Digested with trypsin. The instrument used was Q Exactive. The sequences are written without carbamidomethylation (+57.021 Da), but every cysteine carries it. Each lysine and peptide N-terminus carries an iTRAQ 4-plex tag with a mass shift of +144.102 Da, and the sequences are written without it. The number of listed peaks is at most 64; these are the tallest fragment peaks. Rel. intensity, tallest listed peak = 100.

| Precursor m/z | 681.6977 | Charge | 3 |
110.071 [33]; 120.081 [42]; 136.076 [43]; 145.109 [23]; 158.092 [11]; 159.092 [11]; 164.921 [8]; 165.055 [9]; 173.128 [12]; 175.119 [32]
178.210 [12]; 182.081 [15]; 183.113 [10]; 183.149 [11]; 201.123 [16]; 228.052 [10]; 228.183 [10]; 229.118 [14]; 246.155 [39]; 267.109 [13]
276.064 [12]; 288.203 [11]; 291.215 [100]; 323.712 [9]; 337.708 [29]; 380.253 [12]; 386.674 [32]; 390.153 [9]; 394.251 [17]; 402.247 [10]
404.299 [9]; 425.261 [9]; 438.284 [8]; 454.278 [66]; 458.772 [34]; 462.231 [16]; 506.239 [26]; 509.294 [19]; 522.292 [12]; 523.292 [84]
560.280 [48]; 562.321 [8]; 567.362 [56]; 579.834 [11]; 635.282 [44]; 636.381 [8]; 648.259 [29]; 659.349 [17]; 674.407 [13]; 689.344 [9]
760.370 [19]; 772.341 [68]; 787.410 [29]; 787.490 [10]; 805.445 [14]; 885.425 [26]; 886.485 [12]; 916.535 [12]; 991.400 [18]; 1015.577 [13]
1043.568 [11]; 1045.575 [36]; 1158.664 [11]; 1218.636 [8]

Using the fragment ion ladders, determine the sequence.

The precursor at m/z 681.6977, charge 3+, has a neutral mass of 2042.071 Da.

y series, read from the C-terminus, starting from water plus a proton (19.018):
y1 175.119: +156.101 = R
y2 246.155: +71.036 = A
y4 506.239: +260.084 = perhaps E + M (order unknown)
y5 635.282: +129.043 = E
y6 772.341: +137.059 = H
y7 885.425: +113.084 = L/I
Gap between the last y ion and the whole peptide (MH+): 1157.65 = unidentified residues

b series, read from the N-terminus, beginning at a proton (1.007):
b(n) 674.407: +673.400 = unidentified residues
b(n) 787.490: +113.083 = L/I
b(n) 916.535: +129.045 = E
b(n) 1045.575: +129.040 = E
b(n) 1158.664: +113.089 = L/I

Partial sequence: [673.400]LEELLHE[260.084]AR. Each L may be isoleucine.

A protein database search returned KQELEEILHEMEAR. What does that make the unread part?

673.400: [+144.1021]-K[+144.1021]QE, 673.400 by calculation
260.084: ME, 260.083 by calculation
Total: 2042.071 Da calculated, 2042.071 Da from the precursor.

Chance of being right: 99%
Fragment annotation:
ion	m/z
b6²⁺	523.292
y6	772.341
y5	635.282
y2	246.155
b6	1045.575
b5²⁺	458.772
imm(H)	110.071
y6²⁺	386.674
y1	175.119
b3²⁺	337.708
y4	506.239
y7	885.425
cleaved tag	145.109
b4²⁺	394.251
b3	674.407
internal-HE	267.109
b5	916.535
y1-NH3	158.092
b7	1158.664
b7²⁺	579.834
b4	787.490
b8²⁺	636.381